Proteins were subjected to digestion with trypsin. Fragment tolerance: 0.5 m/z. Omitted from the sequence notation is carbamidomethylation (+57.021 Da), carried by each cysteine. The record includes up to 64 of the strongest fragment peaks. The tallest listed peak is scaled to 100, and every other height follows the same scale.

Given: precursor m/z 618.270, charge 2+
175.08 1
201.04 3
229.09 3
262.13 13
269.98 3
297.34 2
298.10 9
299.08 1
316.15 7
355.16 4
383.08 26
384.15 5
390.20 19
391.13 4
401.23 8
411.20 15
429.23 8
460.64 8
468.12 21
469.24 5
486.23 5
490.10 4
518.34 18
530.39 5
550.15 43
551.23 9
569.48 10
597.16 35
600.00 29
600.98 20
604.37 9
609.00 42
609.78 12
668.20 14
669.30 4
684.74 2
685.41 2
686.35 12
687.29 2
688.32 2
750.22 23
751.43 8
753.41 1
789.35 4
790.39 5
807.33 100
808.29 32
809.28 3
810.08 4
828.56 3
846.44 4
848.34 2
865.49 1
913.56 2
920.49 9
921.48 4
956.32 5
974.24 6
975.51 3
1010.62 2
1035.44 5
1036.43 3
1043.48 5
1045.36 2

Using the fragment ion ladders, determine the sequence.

The precursor, m/z 618.270 with charge state 2+, has neutral mass 1234.525 Da.

y ions, from the C-terminus, starting at water plus a proton (19.018):
y1 175.08: +156.06 = R
y2 262.13: +87.05 = S
y3 390.20: +128.07 = K/Q
y4 550.15: +159.95 = C(+57.02)
y6 750.22: +200.07 = perhaps A + E, or L/I + S, or T + V (order unknown)
y7 807.33: +57.11 = G
y8 920.49: +113.16 = L/I
y9 1035.44: +114.95 = D
Last y ion to whole peptide (MH+): 200.09 = perhaps A + E, or L/I + S, or T + V (order unknown)

b series, read from the N-terminus, beginning at a proton (1.007):
b2 201.04: +200.03 = perhaps A + E, or L/I + S, or T + V (order unknown)
b3 316.15: +115.11 = D
b4 429.23: +113.08 = L/I
b5 486.23: +57.00 = G
b7 686.35: +200.12 = perhaps A + E, or L/I + S, or T + V (order unknown)
b8 846.44: +160.09 = C(+57.02)
b9 974.24: +127.80 = K/Q
Subtract the last b ion from the whole peptide (MH+, less water): 243.28 = perhaps D + K/Q, or E + N, or G + W, or R + S (order unknown)

What the steps support is <200.03>DLG<200.12>C(K/Q)SR; they leave the rest open. L stands for leucine or isoleucine, which have the same mass.

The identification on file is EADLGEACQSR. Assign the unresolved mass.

The gap of 200.03 is EA, calculated 200.080.
The gap of 200.12 is EA, calculated 200.080.
Peptide mass: 1234.525 Da (calculated).

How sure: 99%
Peak labels: [(175.08, "y1"), (262.13, "y2"), (390.20, "y3"), (550.15, "y4"), (750.22, "y6"), (807.33, "y7"), (920.49, "y8"), (1035.44, "y9"), (518.34, "y9(2+)"), (201.04, "b2"), (316.15, "b3"), (429.23, "b4"), (486.23, "b5"), (686.35, "b7"), (846.44, "b8"), (974.24, "b9"), (604.37, "y5-17"), (789.35, "y7-18"), (790.39, "y7-17"), (298.10, "b3-18"), (411.20, "b4-18"), (468.12, "b5-18"), (597.16, "b6-18"), (668.20, "b7-18"), (956.32, "b9-18"), (1043.48, "b10-18"), (401.23, "a4"), (609.00, "parent-18(2+)"), (391.13, "y3 isotope"), (469.24, "b5-18 isotope"), (551.23, "y4 isotope"), (669.30, "b7-18 isotope"), (687.29, "b7 isotope"), (808.29, "y7 isotope"), (921.48, "y8 isotope"), (1036.43, "y9 isotope")]